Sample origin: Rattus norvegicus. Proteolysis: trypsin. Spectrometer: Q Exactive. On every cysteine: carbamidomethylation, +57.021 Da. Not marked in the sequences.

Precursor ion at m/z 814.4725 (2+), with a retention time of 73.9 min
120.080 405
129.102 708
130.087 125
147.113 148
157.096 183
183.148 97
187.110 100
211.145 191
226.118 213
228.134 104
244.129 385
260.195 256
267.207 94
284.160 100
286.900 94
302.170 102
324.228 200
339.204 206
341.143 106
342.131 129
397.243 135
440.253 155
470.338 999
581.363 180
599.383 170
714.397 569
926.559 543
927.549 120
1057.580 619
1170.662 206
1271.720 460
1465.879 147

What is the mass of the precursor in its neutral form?
The calculation (m/z − 1.00728) × 2 returns 1626.930 Da.

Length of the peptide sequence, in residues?
Number of residues: 15.

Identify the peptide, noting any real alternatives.
GVSLTLMLVDEPLLK
Chance of being right: 99%
Could also be: n/a

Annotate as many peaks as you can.
a2 at 129.102 | y1-NH3 at 130.087 | y1 at 147.113 | b2 at 157.096 | b3-H2O at 226.118 | b3 at 244.129 | y2 at 260.195 | int. SLT-H2O at 284.160 | int. SLT at 302.170 | int. PLL at 324.228 | b4-H2O at 339.204 | b5-H2O at 440.253 | y4 at 470.338 | y5-H2O at 581.363 | y5 at 599.383 | y6 at 714.397 | y8 at 926.559 | y9 at 1057.580 | y10 at 1170.662 | y11 at 1271.720

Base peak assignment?
m/z 470.338 corresponds to y4, i.e. the last 4 residues (PLLK), charge 1+.